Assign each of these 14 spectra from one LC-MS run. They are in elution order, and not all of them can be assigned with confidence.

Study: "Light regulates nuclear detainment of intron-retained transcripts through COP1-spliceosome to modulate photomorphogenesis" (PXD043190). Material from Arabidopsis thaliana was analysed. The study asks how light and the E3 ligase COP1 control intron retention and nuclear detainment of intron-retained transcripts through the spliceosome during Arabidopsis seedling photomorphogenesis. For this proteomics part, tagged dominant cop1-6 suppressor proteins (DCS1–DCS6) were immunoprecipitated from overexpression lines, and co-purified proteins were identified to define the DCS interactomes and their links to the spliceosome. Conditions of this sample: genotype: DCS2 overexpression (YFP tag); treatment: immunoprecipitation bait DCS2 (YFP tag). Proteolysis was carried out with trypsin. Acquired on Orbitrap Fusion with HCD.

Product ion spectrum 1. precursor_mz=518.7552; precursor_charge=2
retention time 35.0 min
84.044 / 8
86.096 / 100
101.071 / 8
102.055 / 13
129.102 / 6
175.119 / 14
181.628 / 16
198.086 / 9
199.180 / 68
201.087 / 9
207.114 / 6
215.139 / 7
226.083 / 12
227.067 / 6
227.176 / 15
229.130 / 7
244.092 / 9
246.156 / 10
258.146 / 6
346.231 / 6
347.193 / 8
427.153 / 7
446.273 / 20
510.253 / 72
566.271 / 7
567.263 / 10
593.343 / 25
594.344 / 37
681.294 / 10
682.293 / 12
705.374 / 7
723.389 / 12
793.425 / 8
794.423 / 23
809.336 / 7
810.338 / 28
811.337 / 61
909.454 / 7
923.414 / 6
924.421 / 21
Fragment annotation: 175.119 y1 +R, 246.156 y2 +A, 446.273 y4 +TV, 593.343 y5 +F, 793.425 y7 +AE, 244.092 b2 +QD, 229.130 y2-NH3, 226.083 b2-H2O, 227.067 b2-NH3, 427.153 b4-NH3, 101.071 a1, 84.044 immonium E-H2O, 102.055 immonium E
Top candidate: QDAEFTVAR (confident, 99%)

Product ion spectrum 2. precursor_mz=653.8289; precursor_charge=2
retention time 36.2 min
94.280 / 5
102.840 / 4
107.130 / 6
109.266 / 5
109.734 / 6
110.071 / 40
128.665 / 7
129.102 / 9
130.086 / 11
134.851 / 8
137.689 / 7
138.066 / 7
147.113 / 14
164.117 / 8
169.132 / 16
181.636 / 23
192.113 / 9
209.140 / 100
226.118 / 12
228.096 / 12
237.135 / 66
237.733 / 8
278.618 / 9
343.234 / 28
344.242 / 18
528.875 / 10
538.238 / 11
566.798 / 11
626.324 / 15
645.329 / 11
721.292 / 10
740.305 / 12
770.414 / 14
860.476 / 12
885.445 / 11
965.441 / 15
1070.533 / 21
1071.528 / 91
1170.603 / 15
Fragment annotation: 147.113 y1 +K, 343.234 y3 +PV, 1070.533 y9, 237.135 b2 +HV, 538.238 b4 +WD, 129.102 y1-H2O, 130.086 y1-NH3, 209.140 a2, 226.118 int PQ, 110.071 immonium H
Top candidate: HVWDNSPQPVK (fairly confident, 90%)

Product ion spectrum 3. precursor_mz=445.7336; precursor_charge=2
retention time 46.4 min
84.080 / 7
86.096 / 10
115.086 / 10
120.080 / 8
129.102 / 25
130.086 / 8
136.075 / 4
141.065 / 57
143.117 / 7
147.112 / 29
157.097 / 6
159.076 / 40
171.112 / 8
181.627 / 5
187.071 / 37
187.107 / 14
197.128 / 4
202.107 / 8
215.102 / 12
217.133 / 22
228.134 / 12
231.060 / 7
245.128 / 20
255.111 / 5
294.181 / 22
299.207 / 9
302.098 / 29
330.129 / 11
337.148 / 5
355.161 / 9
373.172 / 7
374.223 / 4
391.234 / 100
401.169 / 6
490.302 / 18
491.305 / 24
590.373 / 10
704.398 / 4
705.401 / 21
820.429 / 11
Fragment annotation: 147.112 y1 +K, 294.181 y2 +F, 391.234 y3 +P, 490.302 y4 +V, 704.398 y6 +DV, 187.071 b2 +AD, 302.098 b3 +D, 401.169 b4 +V, 129.102 y1-H2O, 130.086 y1-NH3, 159.076 a2, 373.172 a4, 187.107 int DV-CO, 197.128 int VP, 215.102 int DV, 217.133 int PF-CO, 231.060 int DD, 245.128 int PF, 330.129 int DDV, 84.080 immonium K-NH3, 120.080 immonium F
Top candidate: ADDVVPFK (confident, 99%)

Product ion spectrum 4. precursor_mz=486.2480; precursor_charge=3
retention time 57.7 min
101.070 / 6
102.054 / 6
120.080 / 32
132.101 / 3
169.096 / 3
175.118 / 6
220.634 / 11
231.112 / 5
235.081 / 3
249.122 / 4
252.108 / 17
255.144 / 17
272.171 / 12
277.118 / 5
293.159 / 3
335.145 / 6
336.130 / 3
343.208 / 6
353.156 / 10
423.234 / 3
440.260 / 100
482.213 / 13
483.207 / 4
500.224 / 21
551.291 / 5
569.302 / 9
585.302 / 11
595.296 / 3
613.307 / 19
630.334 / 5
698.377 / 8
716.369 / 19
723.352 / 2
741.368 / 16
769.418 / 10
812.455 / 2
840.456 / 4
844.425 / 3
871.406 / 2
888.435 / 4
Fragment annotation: 175.118 y1 +R, 272.171 y2 +P, 343.208 y3 +A, 440.260 y4 +P, 220.634 y4^2, 569.302 y5 +E, 716.369 y6 +F, 844.425 y7 +Q, 252.108 b2 +NH, 353.156 b3 +T, 500.224 b4 +F, 613.307 b5 +I, 741.368 b6 +Q, 888.435 b7 +F, 255.144 y2-NH3, 423.234 y4-NH3, 551.291 y5-H2O, 235.081 b2-NH3, 335.145 b3-H2O, 336.130 b3-NH3, 482.213 b4-H2O, 595.296 b5-H2O, 723.352 b6-H2O, 871.406 b7-NH3, 169.096 int PA, 231.112 int TF-H2O, 249.122 int TF, 277.118 int FE, 101.070 immonium Q, 102.054 immonium E, 120.080 immonium F
Top candidate: NHTFIQFEPAPR (confident, 99%)

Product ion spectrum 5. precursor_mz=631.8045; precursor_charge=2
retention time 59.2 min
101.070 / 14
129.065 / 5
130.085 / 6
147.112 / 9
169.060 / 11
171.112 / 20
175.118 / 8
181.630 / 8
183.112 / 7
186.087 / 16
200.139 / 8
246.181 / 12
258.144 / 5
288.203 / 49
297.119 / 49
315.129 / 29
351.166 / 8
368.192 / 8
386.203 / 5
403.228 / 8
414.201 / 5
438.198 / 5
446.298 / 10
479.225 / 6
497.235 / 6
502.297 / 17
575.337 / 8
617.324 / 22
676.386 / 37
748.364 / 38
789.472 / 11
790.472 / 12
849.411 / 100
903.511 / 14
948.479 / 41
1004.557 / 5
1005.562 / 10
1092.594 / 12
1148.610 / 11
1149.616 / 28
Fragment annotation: 175.118 y1 +R, 288.203 y2 +L, 403.228 y3 +D, 502.297 y4 +V, 617.324 y5 +D, 748.364 y6 +M, 849.411 y7 +T, 948.479 y8 +V, 315.129 b3 +EGQ, 414.201 b4 +V, 386.203 y3-NH3, 169.060 b2-H2O, 297.119 b3-H2O, 497.235 b5-H2O, 186.087 int GQ, 101.070 immonium Q
Top candidate: EGQVTMDVDLR (confident, 99%)
Likely also present: IGSTNITESIVK, 2+, precursor 631.35. Ions: 147.112 y1, 171.112 b2, 246.181 y2, 258.144 b3, 446.298 y4, 575.337 y5, 676.386 y6, 789.472 y7, 903.511 y8, 1004.557 y9, 1148.610 y11

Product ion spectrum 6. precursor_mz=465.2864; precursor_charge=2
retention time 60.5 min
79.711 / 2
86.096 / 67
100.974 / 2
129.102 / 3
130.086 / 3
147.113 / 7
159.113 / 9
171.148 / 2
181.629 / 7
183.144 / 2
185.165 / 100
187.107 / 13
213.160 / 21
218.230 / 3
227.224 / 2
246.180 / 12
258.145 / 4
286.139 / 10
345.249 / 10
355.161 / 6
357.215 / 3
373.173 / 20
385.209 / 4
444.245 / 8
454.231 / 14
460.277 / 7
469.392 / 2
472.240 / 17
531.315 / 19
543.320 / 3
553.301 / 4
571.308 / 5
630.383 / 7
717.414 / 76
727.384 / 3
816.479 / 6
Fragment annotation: 147.113 y1 +K, 246.180 y2 +V, 345.249 y3 +V, 460.277 y4 +D, 531.315 y5 +A, 630.383 y6 +V, 717.414 y7 +S, 816.479 y8 +V, 213.160 b2 +LV, 129.102 y1-H2O, 130.086 y1-NH3, 185.165 a2, 159.113 int VS-CO, 187.107 int VS, 258.145 int SVA, 286.139 int VAD, 357.215 int VSVA, 373.173 int SVAD, 385.209 int VADV, 86.096 immonium L/I
Top candidate: LVSVADVVK (confident, 99%)

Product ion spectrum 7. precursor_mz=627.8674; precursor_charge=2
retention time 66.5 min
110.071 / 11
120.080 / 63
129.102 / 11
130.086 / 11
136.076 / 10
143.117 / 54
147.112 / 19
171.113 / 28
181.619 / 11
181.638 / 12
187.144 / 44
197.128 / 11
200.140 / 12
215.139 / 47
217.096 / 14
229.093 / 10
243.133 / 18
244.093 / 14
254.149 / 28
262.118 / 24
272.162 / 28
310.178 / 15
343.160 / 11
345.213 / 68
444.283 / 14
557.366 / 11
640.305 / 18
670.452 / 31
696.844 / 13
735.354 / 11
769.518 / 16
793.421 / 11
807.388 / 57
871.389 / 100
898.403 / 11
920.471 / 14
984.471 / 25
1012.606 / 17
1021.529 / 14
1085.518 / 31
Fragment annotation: 147.112 y1 +K, 345.213 y3 +PT, 444.283 y4 +V, 557.366 y5 +I, 670.452 y6 +I, 769.518 y7 +V, 1012.606 y9 +NE, 243.133 b2 +LE, 129.102 y1-H2O, 130.086 y1-NH3, 215.139 a2, 343.160 int NEV
Top candidate: LENEVIIVPTK (confident, 99%)

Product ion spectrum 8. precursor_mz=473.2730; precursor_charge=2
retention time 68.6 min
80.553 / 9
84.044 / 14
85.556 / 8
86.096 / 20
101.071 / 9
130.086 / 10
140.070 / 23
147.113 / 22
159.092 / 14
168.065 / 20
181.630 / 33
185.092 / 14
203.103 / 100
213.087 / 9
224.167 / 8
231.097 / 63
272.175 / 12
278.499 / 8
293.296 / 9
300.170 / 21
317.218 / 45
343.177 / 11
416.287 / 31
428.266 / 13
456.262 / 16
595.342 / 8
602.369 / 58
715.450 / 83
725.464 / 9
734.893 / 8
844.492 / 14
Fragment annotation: 147.113 y1 +K, 317.218 y3 +GI, 416.287 y4 +V, 602.369 y5 +W, 715.450 y6 +I, 844.492 y7 +E, 231.097 b2 +TE, 130.086 y1-NH3, 213.087 b2-H2O, 203.103 a2, 272.175 int IW-CO, 300.170 int IW, 343.177 int WVG, 456.262 int IWVG, 84.044 immonium E-H2O, 86.096 immonium L/I, 159.092 immonium W
Top candidate: TEIWVGIK (confident, 99%)

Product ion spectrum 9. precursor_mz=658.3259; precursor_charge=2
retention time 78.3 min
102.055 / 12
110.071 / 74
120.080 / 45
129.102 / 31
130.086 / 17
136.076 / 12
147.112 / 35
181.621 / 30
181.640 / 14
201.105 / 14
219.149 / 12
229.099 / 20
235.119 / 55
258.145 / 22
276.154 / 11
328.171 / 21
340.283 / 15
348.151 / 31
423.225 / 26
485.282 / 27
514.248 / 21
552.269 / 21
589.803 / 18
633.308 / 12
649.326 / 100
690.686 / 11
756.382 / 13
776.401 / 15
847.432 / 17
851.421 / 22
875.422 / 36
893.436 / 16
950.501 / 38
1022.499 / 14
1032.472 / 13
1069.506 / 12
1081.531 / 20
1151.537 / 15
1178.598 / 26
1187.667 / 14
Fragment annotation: 147.112 y1 +K, 276.154 y2 +E, 423.225 y3 +F, 552.269 y4 +E, 851.421 y6 +WI, 950.501 y7 +V, 1081.531 y8 +M, 1178.598 y9 +P, 589.803 y9^2, 235.119 b2 +HP, 893.436 b7, 129.102 y1-H2O, 130.086 y1-NH3, 258.145 y2-H2O, 348.151 b3-H2O, 633.308 b5-H2O, 875.422 b7-H2O, 1022.499 b8-H2O, 1151.537 b9-H2O, 649.326 prec-H2O^2, 201.105 int PM-CO, 229.099 int PM, 328.171 int PMV, 514.248 int PMVW, 102.055 immonium E, 110.071 immonium H, 120.080 immonium F
Top candidate: HPMVWIEFEK (confident, 99%)

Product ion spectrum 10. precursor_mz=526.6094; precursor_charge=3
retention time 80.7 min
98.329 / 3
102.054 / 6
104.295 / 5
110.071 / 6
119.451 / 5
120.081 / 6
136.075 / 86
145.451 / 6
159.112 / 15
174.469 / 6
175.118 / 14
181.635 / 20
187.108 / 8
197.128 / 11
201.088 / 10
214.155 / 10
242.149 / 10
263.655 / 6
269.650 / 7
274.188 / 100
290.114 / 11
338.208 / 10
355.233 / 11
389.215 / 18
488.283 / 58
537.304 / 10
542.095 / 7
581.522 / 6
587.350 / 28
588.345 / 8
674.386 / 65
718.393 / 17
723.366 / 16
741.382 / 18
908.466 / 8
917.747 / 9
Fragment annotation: 175.118 y1 +R, 274.188 y2 +V, 389.215 y3 +D, 488.283 y4 +V, 587.350 y5 +V, 674.386 y6 +S, 242.149 b2 +QL, 355.233 b3 +I, 741.382 b7, 338.208 b3-NH3, 537.304 b5-H2O, 723.366 b7-H2O, 214.155 a2, 159.112 int SV-CO, 187.108 int SV, 201.088 int AE, 102.054 immonium E, 136.075 immonium Y
Top candidate: QLIAEEGYSVVDVR (confident, 99%)

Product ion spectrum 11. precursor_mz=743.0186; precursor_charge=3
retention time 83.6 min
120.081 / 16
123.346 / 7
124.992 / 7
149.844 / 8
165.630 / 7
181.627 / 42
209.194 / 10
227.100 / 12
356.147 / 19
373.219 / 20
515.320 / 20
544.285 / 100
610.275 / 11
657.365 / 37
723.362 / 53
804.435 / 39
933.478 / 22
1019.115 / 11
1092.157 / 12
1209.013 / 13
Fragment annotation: 373.219 y3 +PTR, 544.285 y5 +GN, 657.365 y6 +L, 804.435 y7 +F, 933.478 y8 +E, 610.275 b5, 723.362 b6 +L, 227.100 int PE, 356.147 int PEE, 120.081 immonium F
Top candidate: MNNHLLPEESEEFLGNPTR (fairly confident, 90%)

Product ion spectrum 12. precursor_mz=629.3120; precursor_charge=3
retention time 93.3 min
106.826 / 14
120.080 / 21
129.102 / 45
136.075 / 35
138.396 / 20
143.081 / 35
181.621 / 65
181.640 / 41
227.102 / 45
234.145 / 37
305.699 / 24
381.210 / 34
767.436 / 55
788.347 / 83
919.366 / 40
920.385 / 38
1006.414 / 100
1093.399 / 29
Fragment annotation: 234.145 y2 +SK, 381.210 y3 +F, 788.347 y6 +EDY, 1006.414 y8 +SM, 767.436 b7, 129.102 y1-H2O, 227.102 int PE, 120.080 immonium F, 136.075 immonium Y
Top candidate: LKEGIPELSMEDYFSK (fairly confident, 90%)

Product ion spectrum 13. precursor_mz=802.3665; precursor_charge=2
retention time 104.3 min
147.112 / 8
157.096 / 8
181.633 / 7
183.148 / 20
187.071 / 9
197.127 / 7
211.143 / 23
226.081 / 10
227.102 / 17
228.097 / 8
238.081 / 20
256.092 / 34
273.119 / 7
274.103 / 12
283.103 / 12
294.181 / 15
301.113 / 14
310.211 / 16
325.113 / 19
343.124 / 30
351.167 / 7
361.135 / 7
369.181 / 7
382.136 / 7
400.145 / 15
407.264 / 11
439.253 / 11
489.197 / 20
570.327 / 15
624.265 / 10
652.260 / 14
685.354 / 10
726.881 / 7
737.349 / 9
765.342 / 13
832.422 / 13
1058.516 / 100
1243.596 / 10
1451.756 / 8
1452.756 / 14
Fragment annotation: 147.112 y1 +K, 294.181 y2 +F, 407.264 y3 +L, 570.327 y4 +Y, 685.354 y5 +D, 832.422 y6 +F, 1058.516 y8 +PE, 1243.596 y10 +GQ, 187.071 b2 +[+42.0106]-GS, 274.103 b3 +S, 361.135 b4 +S, 256.092 b3-H2O, 343.124 b4-H2O, 400.145 b5-H2O, 227.102 int PE, 273.119 int SGQ, 489.197 int PEFD, 652.260 int PEFDY, 765.342 int PEFDYL
Top candidate: [+42.0106]-GSSSGQPEFDYLFK (confident, 99%)

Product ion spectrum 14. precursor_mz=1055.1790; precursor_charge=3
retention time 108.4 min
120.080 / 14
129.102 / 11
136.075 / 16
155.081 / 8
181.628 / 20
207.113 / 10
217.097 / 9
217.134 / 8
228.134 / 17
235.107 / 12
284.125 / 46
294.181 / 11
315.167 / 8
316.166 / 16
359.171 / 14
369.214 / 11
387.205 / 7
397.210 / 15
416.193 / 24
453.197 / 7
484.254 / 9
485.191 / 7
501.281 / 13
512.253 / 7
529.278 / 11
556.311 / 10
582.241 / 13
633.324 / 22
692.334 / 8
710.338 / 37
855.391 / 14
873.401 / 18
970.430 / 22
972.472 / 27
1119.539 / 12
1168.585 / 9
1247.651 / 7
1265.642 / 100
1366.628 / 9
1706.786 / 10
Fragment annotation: 294.181 y2 +FK, 556.311 y4 +YV, 1168.585 y9, 1265.642 y10 +P, 633.324 y10^2, 1706.786 y13 +YYD, 235.107 b2 +FS, 129.102 y1-H2O, 217.097 b2-H2O, 316.166 b3-H2O, 207.113 a2, 284.125 int PGE, 315.167 int SVQ, 359.171 int PFN, 397.210 int PGEI, 416.193 int PFNG, 453.197 int PPEE, 485.191 int PEEE, 529.278 int PFNGI, 582.241 int PPEEE, 710.338 int PPEEEK, 120.080 immonium F, 136.075 immonium Y
Top candidate: FSVQAPGEIPFNGIYYDPPEEEKYVFK (tentative, 60%); or another sequence or form (tentative, 40%)